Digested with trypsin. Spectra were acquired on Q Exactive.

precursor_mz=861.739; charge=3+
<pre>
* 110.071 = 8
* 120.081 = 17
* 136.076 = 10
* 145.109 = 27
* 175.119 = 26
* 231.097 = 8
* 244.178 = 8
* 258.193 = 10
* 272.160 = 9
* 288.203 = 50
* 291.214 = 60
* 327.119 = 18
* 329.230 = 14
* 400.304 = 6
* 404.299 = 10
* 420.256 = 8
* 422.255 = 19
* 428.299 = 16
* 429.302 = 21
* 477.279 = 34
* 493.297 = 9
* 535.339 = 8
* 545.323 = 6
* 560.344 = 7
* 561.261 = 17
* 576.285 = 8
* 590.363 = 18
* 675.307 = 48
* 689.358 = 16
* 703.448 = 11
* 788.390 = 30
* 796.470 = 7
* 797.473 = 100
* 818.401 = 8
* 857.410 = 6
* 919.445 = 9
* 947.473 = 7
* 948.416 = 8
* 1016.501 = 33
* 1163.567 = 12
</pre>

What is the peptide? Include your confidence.
[+144.1021]-VDSDNLC[+57.0215]TEEIFPTEGAGTDLR
P(correct): 99%

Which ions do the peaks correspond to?
288.203: y2 | 675.307: b5 | 1016.501: y10 | 788.390: b6 | 145.109: cleaved tag | 175.119: y1 | 120.081: Imm-F | 561.261: b4 | 689.358: y7 | 1163.567: y11 | 919.445: y9 | 818.401: y8 | 948.416: b7 | 244.178: b1

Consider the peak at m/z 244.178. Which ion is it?
That peak, m/z 244.178, is b1: the first residue (V), charge 1+.

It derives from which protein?
NADH-ubiquinone oxidoreductase 75 kDa subunit, mitochondrial (Ndufs1, Q91VD9), residues 361 to 382.